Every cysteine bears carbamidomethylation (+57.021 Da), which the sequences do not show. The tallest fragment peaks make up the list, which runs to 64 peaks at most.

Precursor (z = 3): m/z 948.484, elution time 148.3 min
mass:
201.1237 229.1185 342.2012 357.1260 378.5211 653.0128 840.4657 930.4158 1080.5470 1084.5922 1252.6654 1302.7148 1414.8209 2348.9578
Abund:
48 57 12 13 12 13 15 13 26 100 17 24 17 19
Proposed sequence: DILQDVLDADLSNEAFPFSTHQLVR (90%)
Molecular formula: C126H195N33O42 | Explained intensity: 73% | Backbone bonds with an ion: 6 of 24 | Stretches of unproven order: D1-I2, Q4-V6, L7-E14, A15-F16, P17-F18, S19-R25
Interpreted peaks: y9 = 1084.5922 | b2 = 229.1185 | a2 = 201.1237 | y19 2+ = 1080.5470 | y11 = 1302.7148 | y7 = 840.4657 | b3 = 342.2012

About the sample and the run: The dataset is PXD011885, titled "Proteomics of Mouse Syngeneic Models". Derived from Mus musculus. The peptides result from digestion with trypsin. Fragmentation: HCD; instrument: Q Exactive.